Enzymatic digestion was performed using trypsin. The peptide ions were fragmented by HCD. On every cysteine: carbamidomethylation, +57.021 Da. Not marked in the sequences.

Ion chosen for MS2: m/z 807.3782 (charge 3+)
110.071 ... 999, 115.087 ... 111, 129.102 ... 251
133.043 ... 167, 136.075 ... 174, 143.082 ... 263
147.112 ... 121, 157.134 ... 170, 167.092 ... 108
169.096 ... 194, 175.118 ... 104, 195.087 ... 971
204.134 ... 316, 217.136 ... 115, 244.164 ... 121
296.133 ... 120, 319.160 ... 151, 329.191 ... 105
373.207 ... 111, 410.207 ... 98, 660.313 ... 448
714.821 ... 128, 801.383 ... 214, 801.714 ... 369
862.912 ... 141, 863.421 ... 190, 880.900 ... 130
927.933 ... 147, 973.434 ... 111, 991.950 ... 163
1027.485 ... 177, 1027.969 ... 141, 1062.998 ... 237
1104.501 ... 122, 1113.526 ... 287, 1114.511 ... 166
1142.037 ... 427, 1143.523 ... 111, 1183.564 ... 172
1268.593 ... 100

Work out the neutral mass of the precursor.
The m/z less the proton mass (1.00728), all multiplied by 3, is 2419.113 Da.

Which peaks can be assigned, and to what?
175.118 is y1 +R, 329.191 is y3 +PG, 660.313 is y6 +EMA, 973.434 is y9 +PTD, 1183.564 is y11 +PL, 862.912 is y16^2, 991.950 is y18^2 +EE, 1027.485 is y19^2 +A, 1062.998 is y20^2 +A, 1113.526 is y21^2 +T, 1142.037 is y22^2 +G, 195.087 is b2 +HG, 296.133 is b3 +T, 880.900 is b17^2, 1104.501 is y21-H2O^2, 1114.511 is b22-H2O^2, 167.092 is a2, 801.383 is precursor-H2O^3, 801.714 is precursor-NH3^3, 115.087 is internal AA-CO, 143.082 is internal AA, 169.096 is internal AP, 110.071 is imm(H), 863.421 is y16^2 isotope

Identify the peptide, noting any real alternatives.
HGTAAEEGAQERPLPTDEMAPGR
Certainty: 0.99

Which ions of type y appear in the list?
y1, y3, y6, y9, y11, y16, y18, y19, y20, y21 and y22.

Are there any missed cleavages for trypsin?
No missed cleavages.